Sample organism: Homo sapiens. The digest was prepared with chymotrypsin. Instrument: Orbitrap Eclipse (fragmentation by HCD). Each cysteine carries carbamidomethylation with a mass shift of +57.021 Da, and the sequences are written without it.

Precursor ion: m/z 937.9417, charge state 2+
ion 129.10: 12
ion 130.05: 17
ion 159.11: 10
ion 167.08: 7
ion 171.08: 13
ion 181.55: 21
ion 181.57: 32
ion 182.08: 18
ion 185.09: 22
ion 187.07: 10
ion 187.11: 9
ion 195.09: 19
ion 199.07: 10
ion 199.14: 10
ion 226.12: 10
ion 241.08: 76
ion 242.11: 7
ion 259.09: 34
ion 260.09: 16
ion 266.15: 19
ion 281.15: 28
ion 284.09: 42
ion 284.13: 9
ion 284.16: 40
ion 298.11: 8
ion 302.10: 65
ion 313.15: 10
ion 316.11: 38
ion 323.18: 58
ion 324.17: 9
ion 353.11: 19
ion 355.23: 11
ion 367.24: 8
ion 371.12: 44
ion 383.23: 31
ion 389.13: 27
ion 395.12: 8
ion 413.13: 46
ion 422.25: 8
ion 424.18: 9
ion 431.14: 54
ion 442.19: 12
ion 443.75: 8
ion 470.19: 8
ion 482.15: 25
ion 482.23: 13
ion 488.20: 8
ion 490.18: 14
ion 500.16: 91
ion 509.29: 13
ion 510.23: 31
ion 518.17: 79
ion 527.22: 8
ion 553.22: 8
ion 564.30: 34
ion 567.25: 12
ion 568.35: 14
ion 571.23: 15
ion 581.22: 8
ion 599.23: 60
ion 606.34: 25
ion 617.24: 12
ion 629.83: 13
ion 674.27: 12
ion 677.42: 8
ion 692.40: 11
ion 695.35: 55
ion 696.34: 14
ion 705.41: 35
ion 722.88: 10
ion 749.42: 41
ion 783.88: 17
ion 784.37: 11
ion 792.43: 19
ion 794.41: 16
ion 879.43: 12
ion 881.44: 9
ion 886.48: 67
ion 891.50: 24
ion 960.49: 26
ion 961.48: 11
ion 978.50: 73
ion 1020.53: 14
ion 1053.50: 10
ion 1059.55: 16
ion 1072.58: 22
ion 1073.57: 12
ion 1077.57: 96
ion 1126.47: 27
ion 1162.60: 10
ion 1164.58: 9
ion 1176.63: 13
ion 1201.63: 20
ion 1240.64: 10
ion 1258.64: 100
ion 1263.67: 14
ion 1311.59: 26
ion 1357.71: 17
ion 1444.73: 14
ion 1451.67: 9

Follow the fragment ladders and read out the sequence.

For precursor m/z 937.9417 and charge 2+: neutral mass 1873.869 Da.

y series, C-terminal end first, starting from the mass of water plus a proton (19.018):
y1 182.08: +163.06 = Y
y2 281.15: +99.07 = V
y ion 564.30: +283.15 = a gap that fits P + W (order open)
y ion 692.40: +128.10 = K
y ion 749.42: +57.02 = G
y ion 886.48: +137.06 = H
y ion 1072.58: +186.10 = a gap that fits S + V (order open)
y ion 1201.63: +129.05 = E
y ion 1258.64: +57.01 = G
y ion 1357.71: +99.07 = V
y ion 1444.73: +87.02 = S
The whole peptide (MH+) lies 430.15 above the last y ion, matching a gap (residues unknown)

b ions in order from the N-terminus, measured from a proton (1.007):
b1 130.05: +129.04 = tentatively E
b2 259.09: +129.04 = E
b3 316.11: +57.02 = G
b4 431.14: +115.03 = D
b5 518.17: +87.03 = S
b6 617.24: +99.07 = V
b7 674.27: +57.03 = G
b ion 1126.47: +452.20 = a gap (residues unknown)
b ion 1311.59: +185.12 = a gap that fits G + K (order open)

The steps fix [129.04]EGDSVGE[186.10]HGK[283.15]VY, where a mass stands for residues that they leave open.

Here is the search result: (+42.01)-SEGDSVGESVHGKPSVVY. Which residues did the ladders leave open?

The gap of 129.04 is (+42.01)-S, calculated 129.043.
The gap of 186.10 is SV, calculated 186.100.
The gap of 283.15 is PSV, calculated 283.153.
Its calculated mass is 1873.869 Da, and the precursor gives 1873.869.

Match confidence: very strong
Fragment ions: y12 = 1258.64; b5-H2O = 500.16; b5 = 518.17; b2-H2O = 241.08; y8 = 886.48; EGD internal = 302.10; b6-H2O = 599.23; HGK internal = 323.18; b4 = 431.14; b4-H2O = 413.13; EGD-H2O internal = 284.09; y7 = 749.42; PSV internal = 284.16; b3 = 316.11; b2 = 259.09; y5 = 564.30; PSVV internal = 383.23; y2 = 281.15; EGDS internal = 389.13; b11 = 1126.47; b13 = 1311.59; y10 = 1072.58; PS internal = 185.09; y11 = 1201.63; PSV-H2O internal = 266.15; HG internal = 195.09; y1 = 182.08; b1 = 130.05; y13 = 1357.71; GDS internal = 260.09; a5 = 490.18; y14 = 1444.73; y12 2+ = 629.83; b7 = 674.27; b6 = 617.24; y6 = 692.40; VV internal = 199.14; y12-H2O = 1240.64; SV-CO internal = 159.11; y14 2+ = 722.88; SVH internal = 324.17; SV internal = 187.11; b3-H2O = 298.11; VHGK internal = 422.25; PS-H2O internal = 167.08